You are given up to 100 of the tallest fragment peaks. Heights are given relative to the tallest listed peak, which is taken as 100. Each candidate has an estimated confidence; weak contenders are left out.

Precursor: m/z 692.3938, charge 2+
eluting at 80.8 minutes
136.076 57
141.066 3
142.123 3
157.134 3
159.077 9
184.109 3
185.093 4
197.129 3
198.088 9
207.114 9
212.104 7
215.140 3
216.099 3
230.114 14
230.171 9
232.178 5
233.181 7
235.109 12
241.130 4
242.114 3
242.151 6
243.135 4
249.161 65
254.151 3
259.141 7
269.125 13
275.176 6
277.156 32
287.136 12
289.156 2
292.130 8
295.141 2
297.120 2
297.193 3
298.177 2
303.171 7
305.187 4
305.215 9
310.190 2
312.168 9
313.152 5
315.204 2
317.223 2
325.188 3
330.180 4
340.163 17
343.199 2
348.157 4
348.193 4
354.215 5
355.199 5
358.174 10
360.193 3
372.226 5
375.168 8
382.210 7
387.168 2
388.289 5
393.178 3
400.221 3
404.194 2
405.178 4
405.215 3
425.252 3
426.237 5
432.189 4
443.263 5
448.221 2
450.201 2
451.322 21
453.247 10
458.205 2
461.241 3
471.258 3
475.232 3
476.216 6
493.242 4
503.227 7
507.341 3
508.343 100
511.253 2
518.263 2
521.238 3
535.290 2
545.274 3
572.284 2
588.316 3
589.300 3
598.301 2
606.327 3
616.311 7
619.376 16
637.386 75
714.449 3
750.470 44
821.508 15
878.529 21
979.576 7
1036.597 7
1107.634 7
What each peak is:
* 508.343 = y2+
* 637.386 = y3+
* 249.161 = a2+
* 136.076 = Y immonium
* 750.470 = y4+
* 277.156 = b2+
* 451.322 = y1+
* 878.529 = y6+
* 619.376 = y3-H2O+
* 821.508 = y5+
* 230.114 = AGT internal
* 287.136 = AGTG internal
* 235.109 = YA internal
* 207.114 = YA-CO internal
* 159.077 = GT internal
* 198.088 = GTG-H2O internal
* 305.215 = tag ion
* 292.130 = YAG internal
* 1036.597 = y8+
* 212.104 = AGT-H2O internal
* 979.576 = y7+
* 1107.634 = y9+
* 616.311 = b7-H2O+
* 242.151 = GAL internal
* 243.135 = LE internal
* 348.193 = b3+
* 330.180 = b3-H2O+
* 545.274 = b6-H2O+
* 393.178 = YAGT internal
* 216.099 = GTG internal
* 215.140 = LE-CO internal
* 141.066 = GT-H2O internal
* 405.215 = b4+
* 343.199 = TGAL internal
Candidates, best first:
  IYAGTGALEGK[TMTpro] (99%)
Modifications: a TMTpro tag on K11 | Chemical formula: C56[13C]7H103N13[15N]2O19 | Error: +0.0 ppm | Matched intensity: 68% | Cleavages seen: 9 of 10 | Protein: Synaptojanin-1 (Synj1, Q8CHC4) | Position in protein: 439-449 | Species: Mus musculus | Order not fixed by the main ion series: I1-Y2

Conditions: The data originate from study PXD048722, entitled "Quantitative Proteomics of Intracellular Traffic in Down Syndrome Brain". Sample: Mus musculus. Conditions of this sample: strain: Ts65Dn x B6C3F1 offspring; material: cerebral cortex synaptic fraction; extract: Triton-insoluble synaptic fraction. Digestion enzyme: trypsin. Instrument used: Orbitrap Fusion.